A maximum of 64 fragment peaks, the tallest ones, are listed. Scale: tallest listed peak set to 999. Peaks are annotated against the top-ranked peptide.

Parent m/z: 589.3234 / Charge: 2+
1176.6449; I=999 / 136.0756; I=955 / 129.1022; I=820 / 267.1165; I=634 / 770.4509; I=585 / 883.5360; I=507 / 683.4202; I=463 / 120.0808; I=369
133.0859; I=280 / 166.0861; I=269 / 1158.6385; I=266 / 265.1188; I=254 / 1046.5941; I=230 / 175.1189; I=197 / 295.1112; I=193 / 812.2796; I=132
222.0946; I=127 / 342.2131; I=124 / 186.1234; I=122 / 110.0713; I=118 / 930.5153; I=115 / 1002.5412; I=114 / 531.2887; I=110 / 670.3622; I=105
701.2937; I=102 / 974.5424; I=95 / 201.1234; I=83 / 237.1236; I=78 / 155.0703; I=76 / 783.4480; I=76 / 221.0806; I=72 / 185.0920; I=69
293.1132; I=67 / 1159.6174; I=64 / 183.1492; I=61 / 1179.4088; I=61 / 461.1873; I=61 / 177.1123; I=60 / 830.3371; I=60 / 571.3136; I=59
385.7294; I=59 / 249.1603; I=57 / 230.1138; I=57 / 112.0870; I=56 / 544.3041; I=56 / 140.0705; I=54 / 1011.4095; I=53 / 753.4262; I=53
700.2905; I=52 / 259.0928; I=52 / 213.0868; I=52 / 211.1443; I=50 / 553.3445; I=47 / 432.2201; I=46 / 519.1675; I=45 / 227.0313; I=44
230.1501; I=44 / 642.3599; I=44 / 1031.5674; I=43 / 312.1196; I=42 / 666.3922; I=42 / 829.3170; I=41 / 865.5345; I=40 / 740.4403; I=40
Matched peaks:
ion	m/z
R-NH3 immonium	112.09
y1-H2O	129.10
Y immonium	136.08
a2	267.12
b2	295.11
y6 2+	342.21
y7 2+	385.73
y6-NH3	666.39
y6	683.42
y7-NH3	753.43
y7	770.45
y8	883.54
y9	1046.59
Interpretation: MYLSPVRSPK (prob. 90%)
Mods: none | Chemical formula: C53H88N14O14S | Theoretical neutral mass: 1176.6325 Da | Precursor error: -0.2 ppm | Intensity explained: 45% | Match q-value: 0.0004 | Observed mass: 1176.632 Da | Residues whose order the peaks leave open: P5-K10

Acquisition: The sample was taken from Homo sapiens. Experimental condition: material: lung tumor tissue; clinical group: non-small cell lung carcinoma; extract: MHC class I immunoprecipitation (W6/32), eluted peptides. Proteolytic digestion was not part of the sample preparation. What were the spectra measured on? orbitrap.